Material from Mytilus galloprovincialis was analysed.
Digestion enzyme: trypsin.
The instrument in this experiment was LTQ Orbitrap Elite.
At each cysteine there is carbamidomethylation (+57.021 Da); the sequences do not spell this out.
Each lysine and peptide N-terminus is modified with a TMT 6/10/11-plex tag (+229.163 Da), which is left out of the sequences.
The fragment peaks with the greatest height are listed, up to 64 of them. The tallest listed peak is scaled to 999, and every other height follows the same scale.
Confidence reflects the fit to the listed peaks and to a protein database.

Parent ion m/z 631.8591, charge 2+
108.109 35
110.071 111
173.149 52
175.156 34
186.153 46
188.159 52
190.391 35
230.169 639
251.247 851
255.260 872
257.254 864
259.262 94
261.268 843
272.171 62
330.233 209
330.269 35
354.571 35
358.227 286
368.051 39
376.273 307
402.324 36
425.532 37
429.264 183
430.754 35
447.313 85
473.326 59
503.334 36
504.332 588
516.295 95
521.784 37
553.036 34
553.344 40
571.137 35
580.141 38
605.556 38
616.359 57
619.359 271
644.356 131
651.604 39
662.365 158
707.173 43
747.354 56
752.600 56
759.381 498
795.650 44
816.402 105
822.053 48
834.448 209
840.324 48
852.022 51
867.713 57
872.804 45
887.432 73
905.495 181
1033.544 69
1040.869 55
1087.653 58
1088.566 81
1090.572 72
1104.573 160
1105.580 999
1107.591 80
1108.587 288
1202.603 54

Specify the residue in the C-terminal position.
Lysine [K].

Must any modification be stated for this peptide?
Yes, the peptide is modified: deamidation on N5.

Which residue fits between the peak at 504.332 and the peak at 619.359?
The gap comes to 115.027. The residue that fits is asparagine (N) with deamidation, residue mass 115.027.

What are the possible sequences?
QASQN(+0.98)GAK
Estimated probability: 0.99
Could also be: none

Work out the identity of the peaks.
376.27 → y1
447.31 → y2
504.33 → y3
619.36 → y4
834.45 → y6
358.23 → b1
429.26 → b2
516.30 → b3
644.36 → b4
759.38 → b5
816.40 → b6
887.43 → b7
330.23 → a1
616.36 → a4
230.17 → whole tag

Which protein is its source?
omega-amidase (MGAL_10B002914, A0A8B6EJM8), residues 29 to 36.

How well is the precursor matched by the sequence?
From the calculated m/z, 631.8589, an error of +0.3 ppm follows.

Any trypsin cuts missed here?
No.

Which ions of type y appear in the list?
y1, y2, y3, y4 and y6.